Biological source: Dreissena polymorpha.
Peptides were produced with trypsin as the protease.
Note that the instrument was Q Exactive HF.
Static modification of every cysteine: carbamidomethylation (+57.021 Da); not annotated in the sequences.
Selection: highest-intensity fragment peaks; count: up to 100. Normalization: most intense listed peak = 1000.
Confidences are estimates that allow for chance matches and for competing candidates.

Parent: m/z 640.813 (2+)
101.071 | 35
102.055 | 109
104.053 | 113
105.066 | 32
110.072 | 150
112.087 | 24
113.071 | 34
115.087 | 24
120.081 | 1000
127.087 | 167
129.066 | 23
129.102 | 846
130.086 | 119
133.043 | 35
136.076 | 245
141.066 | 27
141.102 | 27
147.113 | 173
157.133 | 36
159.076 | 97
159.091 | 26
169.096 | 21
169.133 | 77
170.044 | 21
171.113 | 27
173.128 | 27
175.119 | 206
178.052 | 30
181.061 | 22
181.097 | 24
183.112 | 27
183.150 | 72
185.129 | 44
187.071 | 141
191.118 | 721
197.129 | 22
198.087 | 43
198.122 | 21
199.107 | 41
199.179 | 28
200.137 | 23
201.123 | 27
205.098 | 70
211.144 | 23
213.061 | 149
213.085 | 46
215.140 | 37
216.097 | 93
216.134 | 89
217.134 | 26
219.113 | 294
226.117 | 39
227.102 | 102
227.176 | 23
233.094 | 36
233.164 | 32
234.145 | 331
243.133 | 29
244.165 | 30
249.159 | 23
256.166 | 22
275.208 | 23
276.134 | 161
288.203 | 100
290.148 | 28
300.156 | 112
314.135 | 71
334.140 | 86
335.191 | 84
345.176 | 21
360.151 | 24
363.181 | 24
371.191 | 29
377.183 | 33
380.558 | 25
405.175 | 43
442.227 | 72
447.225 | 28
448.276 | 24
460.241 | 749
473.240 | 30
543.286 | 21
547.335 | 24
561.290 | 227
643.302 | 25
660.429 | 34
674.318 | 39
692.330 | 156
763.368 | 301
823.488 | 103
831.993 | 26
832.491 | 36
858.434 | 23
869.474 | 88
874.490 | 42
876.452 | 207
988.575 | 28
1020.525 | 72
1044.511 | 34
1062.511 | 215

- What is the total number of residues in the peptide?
  12 amino acid residues.

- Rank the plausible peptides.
  AFGELAMTPESK [confident, 99%]

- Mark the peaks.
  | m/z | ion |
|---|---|
| 120.081 | imm(F) |
| 129.102 | y1-H2O |
| 460.241 | y4 |
| 191.118 | a2 |
| 234.145 | y2 |
| 763.368 | y7 |
| 219.113 | b2 |
| 561.290 | y5 |
| 1062.511 | y10 |
| 876.452 | y8 |
| 147.113 | y1 |
| 276.134 | b3 |
| 692.330 | y6 |
| 187.071 | int(GE) |
| 130.086 | y1-NH3 |
| 104.053 | imm(M) |
| 300.156 | int(GEL) |
| 102.055 | imm(E) |
| 227.102 | int(PE) |
| 159.076 | int(GE-CO) |
| 216.134 | y2-H2O |
| 334.140 | int(FGE) |
| 442.227 | y4-H2O |
| 314.135 | int(PES) |
| 205.098 | int(FG) |
| 185.129 | int(LA) |
| 405.175 | b4 |
| 199.107 | int(TP) |
| 674.318 | y6-H2O |
| 215.140 | int(EL-CO) |
| 233.094 | int(MT) |
| 157.133 | int(LA-CO) |
| 1044.511 | y10-H2O |
| 377.183 | a4 |
| 371.191 | int(GELA) |
| 243.133 | int(EL) |
| 447.225 | int(FGEL) |
| 171.113 | int(TP-CO) |
| 181.097 | int(TP-H2O) |
| 858.434 | y8-H2O |
| 345.176 | y3-H2O |